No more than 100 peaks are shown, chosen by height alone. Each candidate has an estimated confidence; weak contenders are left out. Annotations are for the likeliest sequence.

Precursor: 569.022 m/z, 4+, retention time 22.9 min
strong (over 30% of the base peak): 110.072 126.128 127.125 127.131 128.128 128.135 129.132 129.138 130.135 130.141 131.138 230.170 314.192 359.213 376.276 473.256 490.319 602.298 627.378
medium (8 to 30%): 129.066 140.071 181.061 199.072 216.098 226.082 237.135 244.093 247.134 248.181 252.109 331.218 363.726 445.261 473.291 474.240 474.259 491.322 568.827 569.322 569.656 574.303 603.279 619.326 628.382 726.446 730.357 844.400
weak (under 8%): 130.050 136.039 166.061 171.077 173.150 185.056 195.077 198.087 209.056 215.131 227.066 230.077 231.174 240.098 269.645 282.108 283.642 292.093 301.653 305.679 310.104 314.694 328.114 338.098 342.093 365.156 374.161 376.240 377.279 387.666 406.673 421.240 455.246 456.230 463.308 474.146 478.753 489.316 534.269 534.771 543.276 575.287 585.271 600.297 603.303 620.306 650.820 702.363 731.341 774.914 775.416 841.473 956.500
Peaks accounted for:
y1 +K(tmt) 376.276
y2 +N 490.319
y3 +H 627.378
y3²⁺ 314.192
y4 +V 726.446
y4²⁺ 363.726
y5 +D 841.473
y5²⁺ 421.240
y6 +N(deam) 956.500
y6²⁺ 478.753
y7²⁺ +E 543.276
y8²⁺ +N 600.297
y9²⁺ +T 650.820
b1 +(tmt)-E 359.213
b2 +N 473.256
b3 +E 602.298
b4 +Q 730.357
b5 +N 844.400
y2-NH3 473.291
y3-NH3²⁺ 305.679
y7-H2O²⁺ 534.269
b2-H2O 455.246
b2-NH3 456.230
b3-NH3 585.271
a1 331.218
a2 445.261
a3 574.303
a4 702.363
int. TN-H2O 198.087
int. TN 216.098
int. NE-H2O 226.082
int. VH 237.135
int. NE 244.093
int. HN 252.109
int. NEN(deam)D 474.146
H immonium 110.072
cleaved tag 230.170
reporter 126.128
reporter 127.125
reporter 127.131
reporter 128.128
reporter 128.135
reporter 129.132
reporter 129.138
reporter 130.135
reporter 130.141
reporter 131.138
cleaved tag isotope 231.174
y3²⁺ isotope 314.694
y1 isotope 377.279
y2 isotope 491.322
y7-H2O²⁺ isotope 534.771
b3 isotope 603.303
y3 isotope 628.382
Best candidate: (tmt)-ENEQNETNEN(deam)DVHNK(tmt)
Posterior probability: 0.99
Elemental formula: C86[13C]8H147N25[15N]2O38; Matched intensity: 79%; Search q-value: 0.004; From protein: Cell division cycle protein 48 homologue, putative (PF3D7_0619400, C6KT34); Taxon: Plasmodium falciparum; Order not shown by the fragments: none

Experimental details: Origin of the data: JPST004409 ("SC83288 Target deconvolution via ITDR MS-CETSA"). This sample is of Plasmodium falciparum origin. Sample details: run type: fraction series; material: live cells; treatment: SC83288 dose series and vehicle (DMSO); thermal challenge temperature: 37 °C; TMT channels: 10-point SC83288 concentration range and DMSO; fraction: 8. Protein cleavage by trypsin. The peptide ions were fragmented by HCD; the mass spectrometer was Q Exactive.